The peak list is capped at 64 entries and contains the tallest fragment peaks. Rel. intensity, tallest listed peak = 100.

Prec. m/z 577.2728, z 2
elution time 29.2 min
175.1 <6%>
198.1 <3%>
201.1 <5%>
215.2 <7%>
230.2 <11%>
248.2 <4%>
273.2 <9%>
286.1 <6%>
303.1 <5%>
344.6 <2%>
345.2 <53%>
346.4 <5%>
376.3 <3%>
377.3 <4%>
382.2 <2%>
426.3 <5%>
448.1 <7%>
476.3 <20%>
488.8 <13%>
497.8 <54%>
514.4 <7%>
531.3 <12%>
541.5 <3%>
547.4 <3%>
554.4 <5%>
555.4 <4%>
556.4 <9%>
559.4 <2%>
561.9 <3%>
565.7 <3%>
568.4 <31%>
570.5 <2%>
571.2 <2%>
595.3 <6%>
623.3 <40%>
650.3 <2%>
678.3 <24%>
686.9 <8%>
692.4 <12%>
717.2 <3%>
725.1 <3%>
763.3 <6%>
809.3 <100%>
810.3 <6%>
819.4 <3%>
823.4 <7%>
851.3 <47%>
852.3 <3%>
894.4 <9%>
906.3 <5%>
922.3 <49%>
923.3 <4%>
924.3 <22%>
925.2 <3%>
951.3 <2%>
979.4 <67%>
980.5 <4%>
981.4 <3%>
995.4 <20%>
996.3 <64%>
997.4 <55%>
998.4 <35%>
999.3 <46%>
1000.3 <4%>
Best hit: (+229.16)-DMFC(+125.05)AGR (very strong, 99%)
Mods: a TMT 6/10/11-plex tag on the N-terminus and N-ethylmaleimide on C4
Formula: C46[13C]4H77N12[15N]O14S2
Calculated mass: 1152.5259 Da
Error: +4.5 ppm
Matched intensity: 53%
Backbone bonds with an ion: 6 of 6
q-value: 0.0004
Organism: Mus musculus
Measured neutral mass: 1152.531 Da
Order not shown by the fragments: none
Fragment matches:
175.1 <6%> <y1>
198.1 <3%> <unassigned>
201.1 <5%> <unassigned>
215.2 <7%> <y2-NH3>
230.2 <11%> <unassigned>
248.2 <4%> <unassigned>
273.2 <9%> <unassigned>
286.1 <6%> <y3-NH3>
303.1 <5%> <y3>
344.6 <2%> <unassigned>
345.2 <53%> <b1>
346.4 <5%> <unassigned>
376.3 <3%> <unassigned>
377.3 <4%> <unassigned>
382.2 <2%> <unassigned>
426.3 <5%> <unassigned>
448.1 <7%> <a2>
476.3 <20%> <b2>
488.8 <13%> <unassigned>
497.8 <54%> <unassigned>
514.4 <7%> <unassigned>
531.3 <12%> <y4>
541.5 <3%> <unassigned>
547.4 <3%> <unassigned>
554.4 <5%> <unassigned>
555.4 <4%> <unassigned>
556.4 <9%> <unassigned>
559.4 <2%> <unassigned>
561.9 <3%> <unassigned>
565.7 <3%> <unassigned>
568.4 <31%> <precursor-H2O++>
570.5 <2%> <unassigned>
571.2 <2%> <unassigned>
595.3 <6%> <a3>
623.3 <40%> <b3>
650.3 <2%> <unassigned>
678.3 <24%> <y5>
686.9 <8%> <unassigned>
692.4 <12%> <unassigned>
717.2 <3%> <unassigned>
725.1 <3%> <unassigned>
763.3 <6%> <unassigned>
809.3 <100%> <y6>
810.3 <6%> <y6 iso1>
819.4 <3%> <unassigned>
823.4 <7%> <a4>
851.3 <47%> <b4>
852.3 <3%> <b4 iso1>
894.4 <9%> <a5>
906.3 <5%> <unassigned>
922.3 <49%> <b5>
923.3 <4%> <b5 iso1>
924.3 <22%> <unassigned>
925.2 <3%> <unassigned>
951.3 <2%> <unassigned>
979.4 <67%> <b6>
980.5 <4%> <b6 iso1>
981.4 <3%> <unassigned>
995.4 <20%> <unassigned>
996.3 <64%> <unassigned>
997.4 <55%> <unassigned>
998.4 <35%> <unassigned>
999.3 <46%> <unassigned>
1000.3 <4%> <unassigned>

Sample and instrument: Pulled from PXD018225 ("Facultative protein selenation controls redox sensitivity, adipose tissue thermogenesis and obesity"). Species of origin: Mus musculus. Peptides were produced with trypsin as the protease. MS instrument: LTQ Orbitrap Velos | fragmentation: CID. Fragment tolerance: 0.5 m/z.